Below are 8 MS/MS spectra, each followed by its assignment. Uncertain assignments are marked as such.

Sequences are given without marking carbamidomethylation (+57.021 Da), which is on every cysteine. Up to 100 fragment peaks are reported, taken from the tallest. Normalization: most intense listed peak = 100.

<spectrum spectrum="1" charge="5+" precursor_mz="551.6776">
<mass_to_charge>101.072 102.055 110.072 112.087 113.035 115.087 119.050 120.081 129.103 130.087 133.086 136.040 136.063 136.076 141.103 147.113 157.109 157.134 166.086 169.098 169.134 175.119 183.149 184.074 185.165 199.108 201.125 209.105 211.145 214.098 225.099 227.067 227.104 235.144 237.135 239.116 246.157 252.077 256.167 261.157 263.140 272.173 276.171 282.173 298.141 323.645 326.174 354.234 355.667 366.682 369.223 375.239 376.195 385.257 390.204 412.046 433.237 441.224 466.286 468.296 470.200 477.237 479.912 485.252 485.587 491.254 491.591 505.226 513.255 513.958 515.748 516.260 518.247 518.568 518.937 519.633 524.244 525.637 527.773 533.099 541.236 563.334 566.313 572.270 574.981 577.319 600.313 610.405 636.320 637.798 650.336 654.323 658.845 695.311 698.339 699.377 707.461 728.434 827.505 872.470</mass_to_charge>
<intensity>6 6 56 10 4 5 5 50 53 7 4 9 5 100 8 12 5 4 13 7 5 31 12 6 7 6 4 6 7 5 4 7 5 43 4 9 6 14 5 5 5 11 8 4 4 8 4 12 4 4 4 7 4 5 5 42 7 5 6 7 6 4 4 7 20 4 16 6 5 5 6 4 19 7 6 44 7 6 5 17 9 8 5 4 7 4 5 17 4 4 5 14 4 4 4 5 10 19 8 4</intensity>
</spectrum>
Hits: {"YVS(+79.97)GTSHALPPTNTHTTTTPPKLPR": 0.20, "YVSGTS(+79.97)HALPPTNTHTTTTPPKLPR": 0.15, "YVSGTSHALPPT(+79.97)NTHTTTTPPKLPR": 0.10, "YVSGT(+79.97)SHALPPTNTHTTTTPPKLPR": 0.10}
The site of the modification is ambiguous.
Peak labels (first sequence): 175.119 [y1]; 272.173 [y2]; 385.257 [y3]; 610.405 [y5]; 707.461 [y6]; 354.234 [y6++]; 263.140 [b2]; 157.109 [y1-H2O]; 654.323 [b13-H3PO4++]; 235.144 [a2]; 110.072 [H immonium]; 112.087 [R-NH3 immonium]; 136.076 [Y immonium]

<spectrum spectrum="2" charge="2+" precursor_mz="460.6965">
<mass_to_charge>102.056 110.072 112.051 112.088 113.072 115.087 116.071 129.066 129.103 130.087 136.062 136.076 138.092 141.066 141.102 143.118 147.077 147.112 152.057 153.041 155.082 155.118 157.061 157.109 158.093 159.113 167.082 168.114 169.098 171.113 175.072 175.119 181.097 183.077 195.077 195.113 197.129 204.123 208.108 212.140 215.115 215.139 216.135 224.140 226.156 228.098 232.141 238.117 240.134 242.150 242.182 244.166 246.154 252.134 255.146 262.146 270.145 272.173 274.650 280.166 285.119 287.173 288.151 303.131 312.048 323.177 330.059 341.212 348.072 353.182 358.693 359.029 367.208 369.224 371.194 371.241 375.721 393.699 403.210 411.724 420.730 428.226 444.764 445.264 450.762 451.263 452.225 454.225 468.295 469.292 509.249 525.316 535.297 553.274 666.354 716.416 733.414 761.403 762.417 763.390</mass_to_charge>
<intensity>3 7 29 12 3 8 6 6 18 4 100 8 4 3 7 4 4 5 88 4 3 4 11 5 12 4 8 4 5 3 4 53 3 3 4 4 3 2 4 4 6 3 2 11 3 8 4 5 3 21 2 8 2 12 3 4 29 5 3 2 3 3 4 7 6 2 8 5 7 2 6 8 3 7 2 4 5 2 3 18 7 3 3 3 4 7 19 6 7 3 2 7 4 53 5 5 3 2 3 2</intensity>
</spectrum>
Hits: {"SS(+79.97)ITGYGR": 0.60, "S(+79.97)SITGYGR": 0.35}
The site of the modification is ambiguous.
Protein: M protein, serotype 2.1 (NCU08962, Q7S7F2) | Species: Neurospora crassa
Peak labels (first sequence): 175.119 [y1]; 232.141 [y2]; 452.225 [y4]; 553.274 [y5]; 666.354 [y6]; 157.109 [y1-H2O]; 158.093 [y1-NH3]; 215.115 [y2-NH3]; 157.061 [b2-H3PO4]; 270.145 [b3-H3PO4]; 371.194 [b4-H3PO4]; 112.088 [R-NH3 immonium]; 136.076 [Y immonium]

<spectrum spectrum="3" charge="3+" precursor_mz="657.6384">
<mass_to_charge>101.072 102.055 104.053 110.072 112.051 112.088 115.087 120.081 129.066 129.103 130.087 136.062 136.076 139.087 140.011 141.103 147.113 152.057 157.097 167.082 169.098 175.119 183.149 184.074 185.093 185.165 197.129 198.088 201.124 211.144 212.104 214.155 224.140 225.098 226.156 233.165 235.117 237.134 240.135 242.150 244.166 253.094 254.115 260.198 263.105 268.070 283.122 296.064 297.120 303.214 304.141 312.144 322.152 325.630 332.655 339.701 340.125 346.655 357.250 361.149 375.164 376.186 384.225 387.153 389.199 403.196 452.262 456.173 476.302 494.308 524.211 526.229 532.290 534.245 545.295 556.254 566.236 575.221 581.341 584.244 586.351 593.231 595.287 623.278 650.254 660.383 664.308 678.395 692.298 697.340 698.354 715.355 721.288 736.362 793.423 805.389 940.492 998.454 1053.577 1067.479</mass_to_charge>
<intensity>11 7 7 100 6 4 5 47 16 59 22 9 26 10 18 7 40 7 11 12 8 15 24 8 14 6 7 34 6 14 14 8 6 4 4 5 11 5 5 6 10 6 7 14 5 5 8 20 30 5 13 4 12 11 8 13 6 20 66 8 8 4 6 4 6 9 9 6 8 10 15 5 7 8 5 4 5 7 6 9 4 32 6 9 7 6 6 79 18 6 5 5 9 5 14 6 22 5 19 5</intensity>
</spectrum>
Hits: {"AGS(+79.97)PSSDHVLFDPSHPLK": 0.95}
Formula: C84H128N23O30P | Mass error: -0.1 ppm | Protein: BRCT domain-containing protein (NCU09503, Q7S1G8) | Species: Neurospora crassa | Residues whose order the peaks leave open: A1-G2, P4-V9
Peak labels: 147.113 [y1]; 260.198 [y2]; 357.250 [y3]; 494.308 [y4]; 581.341 [y5]; 678.395 [y6]; 339.701 [y6++]; 793.423 [y7]; 940.492 [y8]; 1053.577 [y9]; 129.066 [b2]; 296.064 [b3]; 129.103 [y1-H2O]; 130.087 [y1-NH3]; 476.302 [y4-H2O]; 660.383 [y6-H2O]; 198.088 [b3-H3PO4]; 721.288 [b8-H3PO4]; 361.149 [b8-H3PO4++]; 101.072 [a2]; 268.070 [a3]; 157.097 [internal-PS-CO]; 167.082 [internal-PS-H2O]; 183.149 [internal-PL-CO]; 185.093 [internal-PS]; 211.144 [internal-PL]; 225.098 [internal-SH]; 235.117 [internal-HP]; 237.134 [internal-HV]; 253.094 [internal-DH]; 263.105 [internal-FD]; 304.141 [internal-PSH-H2O]; 322.152 [internal-PSH]; 340.125 [internal-SDH]; 376.186 [internal-LFD]; 387.153 [internal-PSSD]; 524.211 [internal-PSSDH]; 532.290 [internal-PSHPL]; 623.278 [internal-PSSDHV]; 110.072 [H immonium]; 120.081 [F immonium]

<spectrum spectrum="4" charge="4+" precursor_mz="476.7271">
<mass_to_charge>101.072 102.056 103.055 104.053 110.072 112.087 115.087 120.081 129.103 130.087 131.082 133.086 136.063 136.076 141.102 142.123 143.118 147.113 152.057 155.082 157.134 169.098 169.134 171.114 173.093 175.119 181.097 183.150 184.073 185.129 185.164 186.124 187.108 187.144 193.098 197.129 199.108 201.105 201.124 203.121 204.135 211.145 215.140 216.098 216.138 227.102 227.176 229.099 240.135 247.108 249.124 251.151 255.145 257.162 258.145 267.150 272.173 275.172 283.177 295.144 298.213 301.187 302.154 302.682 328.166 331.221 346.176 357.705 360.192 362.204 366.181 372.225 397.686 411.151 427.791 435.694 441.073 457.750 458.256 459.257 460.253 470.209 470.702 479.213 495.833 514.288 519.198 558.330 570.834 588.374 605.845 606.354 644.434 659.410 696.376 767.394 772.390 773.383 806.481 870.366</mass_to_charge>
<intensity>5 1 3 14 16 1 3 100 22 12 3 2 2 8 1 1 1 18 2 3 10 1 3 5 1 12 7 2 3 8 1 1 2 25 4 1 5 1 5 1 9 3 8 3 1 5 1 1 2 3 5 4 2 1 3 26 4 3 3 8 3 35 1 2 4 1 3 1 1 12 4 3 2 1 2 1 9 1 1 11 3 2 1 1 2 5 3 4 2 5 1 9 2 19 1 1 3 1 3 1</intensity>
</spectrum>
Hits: {"KKSS(+79.97)PMMPTFMVSAPGK": 0.70, "KKS(+79.97)SPMMPTFMVSAPGK": 0.20, "KKSSPMMPT(+79.97)FMVSAPGK": 0.10}
The site of the modification is ambiguous.
Protein: Mevalonate kinase (NCU03633, Q1K7Q1) | Species: Neurospora crassa
Peak labels (first sequence): 147.113 [y1]; 204.135 [y2]; 301.187 [y3]; 372.225 [y4]; 459.257 [y5]; 558.330 [y6]; 129.103 [b2++]; 247.108 [b6+++]; 870.366 [b7]; 130.087 [y1-NH3]; 186.124 [y2-H2O]; 187.108 [y2-NH3]; 283.177 [y3-H2O]; 772.390 [b7-H3PO4]; 141.102 [internal-AP-CO]; 155.082 [internal-PG]; 169.098 [internal-AP]; 171.114 [internal-PT-CO]; 181.097 [internal-PT-H2O]; 199.108 [internal-PT]; 201.105 [internal-PM-CO]; 229.099 [internal-PM]; 240.135 [internal-VSA-H2O]; 249.124 [internal-TF]; 258.145 [internal-VSA]; 328.166 [internal-PTF-H2O]; 346.176 [internal-PTF]; 104.053 [M immonium]; 120.081 [F immonium]

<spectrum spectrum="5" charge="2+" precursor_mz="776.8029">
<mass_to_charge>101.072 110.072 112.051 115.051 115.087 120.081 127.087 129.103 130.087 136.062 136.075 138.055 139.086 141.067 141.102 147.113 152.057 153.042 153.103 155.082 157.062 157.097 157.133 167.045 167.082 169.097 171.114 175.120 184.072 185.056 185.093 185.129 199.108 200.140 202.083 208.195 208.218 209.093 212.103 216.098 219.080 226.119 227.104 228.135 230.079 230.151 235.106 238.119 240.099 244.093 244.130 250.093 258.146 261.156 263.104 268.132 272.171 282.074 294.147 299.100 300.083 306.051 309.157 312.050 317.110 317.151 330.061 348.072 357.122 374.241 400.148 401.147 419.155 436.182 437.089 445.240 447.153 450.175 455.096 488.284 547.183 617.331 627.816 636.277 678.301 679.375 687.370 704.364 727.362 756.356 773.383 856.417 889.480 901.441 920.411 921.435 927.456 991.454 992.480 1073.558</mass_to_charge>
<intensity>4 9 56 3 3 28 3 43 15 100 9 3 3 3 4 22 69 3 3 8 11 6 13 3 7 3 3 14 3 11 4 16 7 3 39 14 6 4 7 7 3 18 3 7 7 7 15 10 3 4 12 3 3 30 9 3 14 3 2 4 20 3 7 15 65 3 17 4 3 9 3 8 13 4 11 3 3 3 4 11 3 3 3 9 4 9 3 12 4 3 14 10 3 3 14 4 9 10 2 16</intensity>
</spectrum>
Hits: {"SNDFAM(+15.99)S(+79.97)SENLNK": 0.95}
Formula: C59H94N17O28PS | Mass error: -0.0 ppm | Protein: Altered inheritance of mitochondria protein 21 (NCU04757, Q7S696) | Species: Neurospora crassa | Residues whose order the peaks leave open: S1-N2, F4-M6
Peak labels: 147.113 [y1]; 261.156 [y2]; 374.241 [y3]; 488.284 [y4]; 617.331 [y5]; 704.364 [y6]; 436.182 [y7++]; 202.083 [b2]; 317.110 [b3]; 129.103 [y1-H2O]; 130.087 [y1-NH3]; 244.130 [y2-NH3]; 773.383 [y7-H3PO4]; 920.411 [y8-H3PO4]; 991.454 [y9-H3PO4]; 184.072 [b2-H2O]; 185.056 [b2-NH3]; 299.100 [b3-H2O]; 300.083 [b3-NH3]; 447.153 [b4-NH3]; 120.081 [F immonium]

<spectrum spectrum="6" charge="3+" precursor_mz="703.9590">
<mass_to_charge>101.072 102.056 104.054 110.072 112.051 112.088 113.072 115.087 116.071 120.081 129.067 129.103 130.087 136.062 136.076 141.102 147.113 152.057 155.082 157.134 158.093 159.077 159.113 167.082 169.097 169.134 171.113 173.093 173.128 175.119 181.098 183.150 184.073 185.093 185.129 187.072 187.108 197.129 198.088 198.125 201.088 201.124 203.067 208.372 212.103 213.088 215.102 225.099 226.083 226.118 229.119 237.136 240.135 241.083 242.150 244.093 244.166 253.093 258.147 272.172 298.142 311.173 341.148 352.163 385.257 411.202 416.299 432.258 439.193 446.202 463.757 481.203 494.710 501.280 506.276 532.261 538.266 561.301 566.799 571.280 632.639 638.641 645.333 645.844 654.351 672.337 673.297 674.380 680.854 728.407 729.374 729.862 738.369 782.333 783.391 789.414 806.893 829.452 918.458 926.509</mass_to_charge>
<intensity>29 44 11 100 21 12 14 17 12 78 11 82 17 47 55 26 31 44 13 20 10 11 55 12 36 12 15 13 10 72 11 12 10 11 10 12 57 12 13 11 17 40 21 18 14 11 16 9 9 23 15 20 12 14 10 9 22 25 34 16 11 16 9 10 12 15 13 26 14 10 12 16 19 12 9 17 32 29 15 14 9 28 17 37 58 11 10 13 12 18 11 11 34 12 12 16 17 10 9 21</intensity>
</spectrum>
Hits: {"SDVHDIDHS(+79.97)PTGS(+79.97)ADRLK": 0.85, "SDVHDIDHS(+79.97)PT(+79.97)GSADRLK": 0.05}
The site of the modification is ambiguous.
Formula: C80H130N26O37P2 | Mass error: -0.7 ppm | Protein: Dim2-associated protein 1 (dap-1, V5IMT0) | Species: Neurospora crassa | Residues whose order the peaks leave open: S1-D2, V3-H4, D5-D7, H8-D15, R16-L17
Peak labels (first sequence): 147.113 [y1]; 416.299 [y3]; 203.067 [b2]; 439.193 [b4]; 782.333 [b7]; 129.103 [y1-H2O]; 130.087 [y1-NH3]; 728.407 [y7-H3PO4]; 829.452 [y8-H3PO4]; 926.509 [y9-H3PO4]; 463.757 [y9-H3PO4++]; 673.297 [y12-H3PO4++]; 494.710 [b9-H3PO4++]; 411.202 [a4]; 110.072 [H immonium]; 112.088 [R-NH3 immonium]

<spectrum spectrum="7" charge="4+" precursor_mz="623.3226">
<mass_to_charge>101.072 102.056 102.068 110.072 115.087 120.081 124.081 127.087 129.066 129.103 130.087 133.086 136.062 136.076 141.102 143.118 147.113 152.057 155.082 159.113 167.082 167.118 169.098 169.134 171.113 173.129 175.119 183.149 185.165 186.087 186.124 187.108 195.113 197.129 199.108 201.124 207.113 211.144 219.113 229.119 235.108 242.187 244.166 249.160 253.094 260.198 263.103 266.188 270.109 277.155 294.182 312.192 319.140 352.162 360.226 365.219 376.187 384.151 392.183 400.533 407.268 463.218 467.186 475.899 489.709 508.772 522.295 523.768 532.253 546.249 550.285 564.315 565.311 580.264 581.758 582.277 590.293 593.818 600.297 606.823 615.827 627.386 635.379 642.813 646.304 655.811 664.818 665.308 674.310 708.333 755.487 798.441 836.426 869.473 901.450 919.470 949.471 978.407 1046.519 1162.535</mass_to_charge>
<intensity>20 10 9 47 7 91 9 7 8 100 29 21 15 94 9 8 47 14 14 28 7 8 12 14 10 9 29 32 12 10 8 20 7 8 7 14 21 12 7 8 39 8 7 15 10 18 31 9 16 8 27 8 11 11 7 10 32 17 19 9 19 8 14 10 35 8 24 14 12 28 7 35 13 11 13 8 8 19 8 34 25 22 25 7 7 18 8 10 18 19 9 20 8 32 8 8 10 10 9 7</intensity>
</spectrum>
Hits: {"VDHDLQKT(+79.97)PITPPVAYLDFLK": 0.80, "VDHDLQKTPIT(+79.97)PPVAYLDFLK": 0.20}
The site of the modification is ambiguous.
Protein: Uncharacterized protein (NCU03035, Q7SDH3) | Species: Neurospora crassa
Peak labels (first sequence): 147.113 [y1]; 260.198 [y2]; 407.268 [y3]; 522.295 [y4]; 635.379 [y5]; 798.441 [y6]; 869.473 [y7]; 352.162 [b3]; 467.186 [b4]; 708.333 [b6]; 836.426 [b7]; 664.818 [b11++]; 475.899 [b12+++]; 129.103 [y1-H2O]; 130.087 [y1-NH3]; 242.187 [y2-H2O]; 919.470 [b8-H3PO4]; 565.311 [b10-H3PO4++]; 615.827 [b11-H3PO4++]; 655.811 [b11-H2O++]; 187.108 [a2]; 294.182 [internal-PPV]; 312.192 [internal-PIT]; 365.219 [internal-PPVA]; 376.187 [internal-LDF]; 392.183 [internal-YLD]; 463.218 [internal-AYLD]; 101.072 [Q immonium]; 110.072 [H immonium]; 120.081 [F immonium]; 136.076 [Y immonium]

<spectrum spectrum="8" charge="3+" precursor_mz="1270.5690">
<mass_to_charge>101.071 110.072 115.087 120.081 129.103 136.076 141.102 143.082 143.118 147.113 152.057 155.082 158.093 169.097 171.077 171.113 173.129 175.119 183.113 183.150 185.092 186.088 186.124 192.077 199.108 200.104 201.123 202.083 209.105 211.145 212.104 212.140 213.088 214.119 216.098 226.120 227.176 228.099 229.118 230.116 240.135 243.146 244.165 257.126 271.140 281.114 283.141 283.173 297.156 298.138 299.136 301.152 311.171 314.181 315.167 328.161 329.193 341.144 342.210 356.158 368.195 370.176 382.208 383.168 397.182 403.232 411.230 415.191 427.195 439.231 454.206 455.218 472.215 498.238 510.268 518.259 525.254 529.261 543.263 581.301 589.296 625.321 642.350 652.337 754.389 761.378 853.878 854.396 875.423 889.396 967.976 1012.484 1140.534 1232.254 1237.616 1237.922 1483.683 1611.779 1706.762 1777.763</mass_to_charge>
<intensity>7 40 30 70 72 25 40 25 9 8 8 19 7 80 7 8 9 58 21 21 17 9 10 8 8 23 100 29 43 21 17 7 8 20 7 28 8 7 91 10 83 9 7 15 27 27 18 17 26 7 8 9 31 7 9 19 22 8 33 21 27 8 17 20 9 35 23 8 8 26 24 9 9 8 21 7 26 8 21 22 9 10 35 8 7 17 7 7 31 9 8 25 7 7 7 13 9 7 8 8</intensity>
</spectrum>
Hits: {"AHGNVEEIRAS(+79.97)TDNDDAPLLQDVEQHNTAADVER": 0.55, "AHGNVEEIRAST(+79.97)DNDDAPLLQDVEQHNTAADVER": 0.35}
The site of the modification is ambiguous.
Protein: V-type proton ATPase subunit a (vph-1, Q01290) | Species: Neurospora crassa
Peak labels (first sequence): 175.119 [y1]; 403.232 [y3]; 518.259 [y4]; 589.296 [y5]; 761.378 [y7]; 875.423 [y8]; 1012.484 [y9]; 1140.534 [y10]; 1483.683 [y13]; 967.976 [y17++]; 209.105 [b2]; 158.093 [y1-NH3]; 498.238 [y9-NH3++]; 854.396 [y15-NH3++]; 1706.762 [b16-H3PO4]; 853.878 [b16-H3PO4++]; 1777.763 [b17-H3PO4]; 889.396 [b17-H3PO4++]; 1237.922 [prec-H3PO4+++]; 101.071 [Q immonium]; 110.072 [H immonium]

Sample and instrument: The specimen is from Neurospora crassa. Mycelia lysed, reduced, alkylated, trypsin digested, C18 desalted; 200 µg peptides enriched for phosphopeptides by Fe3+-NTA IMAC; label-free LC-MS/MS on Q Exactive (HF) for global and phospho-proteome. Proteins were subjected to digestion with trypsin.